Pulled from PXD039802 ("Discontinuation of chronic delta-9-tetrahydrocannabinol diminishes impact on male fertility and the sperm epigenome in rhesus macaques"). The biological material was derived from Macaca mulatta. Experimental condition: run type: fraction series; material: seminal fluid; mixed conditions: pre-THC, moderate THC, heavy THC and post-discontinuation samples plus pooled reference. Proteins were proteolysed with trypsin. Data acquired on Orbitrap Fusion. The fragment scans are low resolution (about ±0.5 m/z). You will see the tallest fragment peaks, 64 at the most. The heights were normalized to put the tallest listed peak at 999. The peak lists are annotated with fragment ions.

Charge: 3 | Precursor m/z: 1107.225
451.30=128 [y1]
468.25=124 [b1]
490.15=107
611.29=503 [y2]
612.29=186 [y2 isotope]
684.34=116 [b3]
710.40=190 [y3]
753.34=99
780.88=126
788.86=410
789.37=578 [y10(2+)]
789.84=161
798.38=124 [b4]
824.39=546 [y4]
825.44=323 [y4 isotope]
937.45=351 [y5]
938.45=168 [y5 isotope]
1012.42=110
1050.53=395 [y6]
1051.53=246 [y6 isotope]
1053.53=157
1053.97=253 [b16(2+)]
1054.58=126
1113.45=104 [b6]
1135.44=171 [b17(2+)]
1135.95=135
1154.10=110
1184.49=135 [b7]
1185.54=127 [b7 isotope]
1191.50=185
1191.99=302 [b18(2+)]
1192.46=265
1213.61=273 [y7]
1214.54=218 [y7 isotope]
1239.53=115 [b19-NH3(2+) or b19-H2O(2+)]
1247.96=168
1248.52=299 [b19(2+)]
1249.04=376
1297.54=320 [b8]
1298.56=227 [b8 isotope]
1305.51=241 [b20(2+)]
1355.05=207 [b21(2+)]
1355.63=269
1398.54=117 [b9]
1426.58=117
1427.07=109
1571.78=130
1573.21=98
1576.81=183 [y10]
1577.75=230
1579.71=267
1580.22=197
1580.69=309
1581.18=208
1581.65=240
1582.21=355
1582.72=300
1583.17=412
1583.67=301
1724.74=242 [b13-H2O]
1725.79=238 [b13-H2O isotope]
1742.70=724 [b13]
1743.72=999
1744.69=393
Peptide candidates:
1. (tmtpro)-YSENWEAITATGDPEHYLINVC(cam)K(tmtpro) selected as M+1 (speculative)
2. (tmtpro)-YSENWEAITATGDPEHYLIN(deam)VC(cam)K(tmtpro) (speculative)